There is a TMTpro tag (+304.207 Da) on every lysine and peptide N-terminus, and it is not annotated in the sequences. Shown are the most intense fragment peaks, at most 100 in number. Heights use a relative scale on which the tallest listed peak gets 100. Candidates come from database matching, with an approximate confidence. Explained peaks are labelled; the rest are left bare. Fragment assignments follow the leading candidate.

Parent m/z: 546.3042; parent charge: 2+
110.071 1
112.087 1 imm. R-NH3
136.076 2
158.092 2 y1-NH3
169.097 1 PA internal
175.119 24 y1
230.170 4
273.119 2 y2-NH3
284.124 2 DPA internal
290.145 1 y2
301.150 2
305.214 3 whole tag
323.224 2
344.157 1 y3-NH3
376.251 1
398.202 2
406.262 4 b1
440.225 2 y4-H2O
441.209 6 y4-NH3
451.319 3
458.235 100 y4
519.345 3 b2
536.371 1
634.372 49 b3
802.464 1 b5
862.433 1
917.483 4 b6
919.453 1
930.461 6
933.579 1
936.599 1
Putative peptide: TLDPADR
Match confidence: 98%
Modifications: only the fixed ones
Molecular formula: C40[13C]7H79N11[15N]2O16
Theoretical neutral mass: 1090.5943 Da
Precursor error: -0.4 ppm
Bonds covered: 5 of 6
Source protein: Integrin alpha-7 (Itga7, Q61738)
Location: 287-293
Stretches of unproven order: P4-A5

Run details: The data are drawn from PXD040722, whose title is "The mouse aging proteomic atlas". The sample was sourced from Mus musculus. Sample conditions: strain: C57BL/6J; genotype: wild type; mixed in run: ages 6, 15, 24 and 30 months. The protease here was trypsin. Mass spectrometer: Orbitrap Fusion Lumos.